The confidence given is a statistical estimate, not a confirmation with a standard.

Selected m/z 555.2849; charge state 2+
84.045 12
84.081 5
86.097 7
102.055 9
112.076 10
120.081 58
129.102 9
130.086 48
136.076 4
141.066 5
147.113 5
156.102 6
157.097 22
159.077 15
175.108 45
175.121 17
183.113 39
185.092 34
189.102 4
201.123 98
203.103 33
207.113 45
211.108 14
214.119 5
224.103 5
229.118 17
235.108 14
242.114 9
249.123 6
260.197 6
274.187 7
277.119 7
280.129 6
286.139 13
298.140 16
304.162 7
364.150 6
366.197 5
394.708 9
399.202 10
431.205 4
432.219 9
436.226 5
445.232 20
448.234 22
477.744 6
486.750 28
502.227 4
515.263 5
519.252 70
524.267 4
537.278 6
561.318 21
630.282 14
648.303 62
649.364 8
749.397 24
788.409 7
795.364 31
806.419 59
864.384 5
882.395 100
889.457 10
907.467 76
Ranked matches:
1. TTTGTSLC[Propionamide]VR (confidence 90%)
Mods: propionamide on C8
Share of listed intensity explained: 32%
Bonds covered: 7 of 9
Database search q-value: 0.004
Protein: RagB/SusD domain protein (PBR_0731, D8DT52)
Taxon: Segatella baroniae
Neutral mass: 1108.555 Da
Order taken from the database: T5-S6
Fragment ions:
y1	175.121
y2	274.187
y3	448.234
y4	561.318
y6	749.397
y7	806.419
y8	907.467
b2	203.103
y3-NH3	431.205
y6-H2O^2	366.197
y7-H2O	788.409
y7-H2O^2	394.708
y8-H2O	889.457
y8-H2O^2	445.232
b2-H2O	185.092
b3-H2O	286.139
a2	175.108
imm. L/I	86.097

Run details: Source organism: Segatella baroniae B14. Conditions of this sample: strain: B14; material: cells; medium: M2-B. The sample was digested using trypsin. Data were collected with HCD fragmentation on Q Exactive HF.